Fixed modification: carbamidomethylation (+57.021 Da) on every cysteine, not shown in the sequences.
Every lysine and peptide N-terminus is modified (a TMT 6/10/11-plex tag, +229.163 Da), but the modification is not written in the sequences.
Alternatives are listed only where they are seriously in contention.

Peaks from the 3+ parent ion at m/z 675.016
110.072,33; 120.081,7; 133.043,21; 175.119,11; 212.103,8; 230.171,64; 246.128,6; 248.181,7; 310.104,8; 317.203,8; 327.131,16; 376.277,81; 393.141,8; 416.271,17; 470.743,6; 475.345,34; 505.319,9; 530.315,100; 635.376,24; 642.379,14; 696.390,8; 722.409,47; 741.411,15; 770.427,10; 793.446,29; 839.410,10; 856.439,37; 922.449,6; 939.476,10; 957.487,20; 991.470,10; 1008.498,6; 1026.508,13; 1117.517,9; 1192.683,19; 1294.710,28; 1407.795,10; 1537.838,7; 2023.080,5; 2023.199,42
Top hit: SVNPNDTCLASCVK (almost certain)
Modified residues: only the fixed ones; Formula: C78[13C]8H145N21[15N]2O28S2; Explained intensity: 67%; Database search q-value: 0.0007; Protein match: Tetraspanin-13 (TSPAN13, O95857); Protein's organism: Homo sapiens
Annotated peaks: 133.043: immonium C(cam), 212.103: int NP, 230.171: whole tag, 317.203: b1, 327.131: int PND, 376.277: y1, 416.271: b2, 475.345: y2, 530.315: b3, 635.376: y3, 722.409: y4, 741.411: b5, 793.446: y5, 839.410: b6-NH3, 856.439: b6, 939.476: b7-H2O, 957.487: b7, 1117.517: b8

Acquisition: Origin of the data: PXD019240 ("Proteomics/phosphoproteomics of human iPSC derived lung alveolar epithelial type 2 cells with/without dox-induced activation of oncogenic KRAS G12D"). Organism: Homo sapiens. Human iPSC-derived alveolar epithelial type 2 cells (iAEC2s) engineered with a doxycycline-inducible oncogenic KRAS G12D cassette were used to model the earliest events of lung adenocarcinoma initiation. Dox-exposed and vehicle-exposed cells were compared by TMT-labelled deep proteomics and phosphoproteomics; all eight samples were pooled in one TMT set, so every run holds both conditions. Enzyme used for proteolysis: trypsin. What were the spectra measured on? Q Exactive HF-X. Peaks come from MaxQuant's processed lists, in which most multiply charged fragments are given as 1+.